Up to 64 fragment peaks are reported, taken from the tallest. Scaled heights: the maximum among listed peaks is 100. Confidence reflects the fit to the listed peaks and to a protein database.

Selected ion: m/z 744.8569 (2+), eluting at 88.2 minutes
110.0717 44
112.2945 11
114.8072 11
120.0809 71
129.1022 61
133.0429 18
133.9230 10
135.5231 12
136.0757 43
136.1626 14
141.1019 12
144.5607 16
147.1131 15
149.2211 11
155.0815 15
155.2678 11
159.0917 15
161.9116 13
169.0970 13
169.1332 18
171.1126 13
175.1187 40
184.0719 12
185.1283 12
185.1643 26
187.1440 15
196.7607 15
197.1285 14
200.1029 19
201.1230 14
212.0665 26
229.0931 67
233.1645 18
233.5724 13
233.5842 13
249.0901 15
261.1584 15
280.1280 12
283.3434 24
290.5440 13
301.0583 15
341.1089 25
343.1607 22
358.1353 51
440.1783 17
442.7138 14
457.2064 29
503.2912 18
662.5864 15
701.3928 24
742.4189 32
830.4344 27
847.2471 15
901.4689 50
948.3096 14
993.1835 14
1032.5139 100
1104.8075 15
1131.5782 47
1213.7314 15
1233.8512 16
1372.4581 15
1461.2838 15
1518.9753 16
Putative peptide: NNEVMAELNEVAR (confidence 0.99)
Modified residues: none | Theoretical neutral mass: 1487.7038 Da | Mass error: -3.1 ppm | Protein: Interferon regulatory factor 2-binding protein 1 (LOC127364205, A0A8C4E846) | Organism: Dicentrarchus labrax | Precursor neutral mass: 1487.699 Da
Peak assignments: 175.1187 [y1]; 212.0665 [b2-NH3]; 229.0931 [b2]; 341.1089 [b3-NH3]; 343.1607 [internal-NEV]; 358.1353 [b3]; 440.1783 [b4-NH3]; 457.2064 [b4]; 701.3928 [y6]; 830.4344 [y7]; 901.4689 [y8]; 1032.5139 [y9]; 1131.5782 [y10]

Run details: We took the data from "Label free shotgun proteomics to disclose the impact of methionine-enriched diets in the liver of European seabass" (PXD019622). Organism of origin: Dicentrarchus labrax. Sample conditions: material: liver; time: 85 days of feeding. Enzyme used for proteolysis: trypsin. Spectra from Q Exactive.